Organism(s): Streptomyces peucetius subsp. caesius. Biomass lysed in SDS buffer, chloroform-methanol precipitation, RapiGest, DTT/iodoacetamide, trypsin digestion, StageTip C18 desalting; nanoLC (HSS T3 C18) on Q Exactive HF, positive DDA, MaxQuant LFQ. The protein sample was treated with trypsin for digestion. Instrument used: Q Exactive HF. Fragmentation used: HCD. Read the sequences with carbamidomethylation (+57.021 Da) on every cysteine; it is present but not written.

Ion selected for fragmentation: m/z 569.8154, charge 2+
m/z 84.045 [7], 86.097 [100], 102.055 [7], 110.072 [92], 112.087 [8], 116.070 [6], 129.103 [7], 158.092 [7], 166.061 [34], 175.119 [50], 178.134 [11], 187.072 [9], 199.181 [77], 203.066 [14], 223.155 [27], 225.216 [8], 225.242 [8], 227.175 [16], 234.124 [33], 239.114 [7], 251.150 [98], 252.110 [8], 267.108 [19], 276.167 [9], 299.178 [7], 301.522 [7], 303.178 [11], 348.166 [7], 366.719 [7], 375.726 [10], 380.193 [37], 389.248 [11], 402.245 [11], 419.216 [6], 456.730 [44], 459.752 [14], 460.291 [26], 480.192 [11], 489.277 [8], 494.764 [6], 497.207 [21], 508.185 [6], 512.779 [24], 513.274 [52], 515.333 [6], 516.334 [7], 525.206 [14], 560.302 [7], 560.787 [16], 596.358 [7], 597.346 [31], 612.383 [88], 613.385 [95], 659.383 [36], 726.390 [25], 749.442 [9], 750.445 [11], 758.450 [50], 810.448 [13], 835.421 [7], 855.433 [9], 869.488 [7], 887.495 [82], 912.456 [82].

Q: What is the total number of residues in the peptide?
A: 10 residues.

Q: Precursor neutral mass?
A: Evaluating 2 × (m/z − 1.00728) gives 1137.616 Da.

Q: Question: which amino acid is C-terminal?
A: Arginine, written R.

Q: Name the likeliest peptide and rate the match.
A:
* LLGEEHALTR (confidence 99%)

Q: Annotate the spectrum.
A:
86.097,imm(L/I)
110.072,imm(H)
912.456,y8
199.181,a2
513.274,y9 2+
175.119,y1
456.730,y8 2+
597.346,y5
460.291,y4
726.390,y6
267.108,int. EH
227.175,b2
389.248,y3
187.072,int. GE
276.167,y2
855.433,y7
112.087,imm(R-NH3)
102.055,imm(E)
84.045,imm(E-H2O)
239.114,int. EH-CO
299.178,y5 2+
158.092,y1-NH3
419.216,y7-H2O 2+

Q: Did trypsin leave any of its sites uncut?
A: No missed cleavages.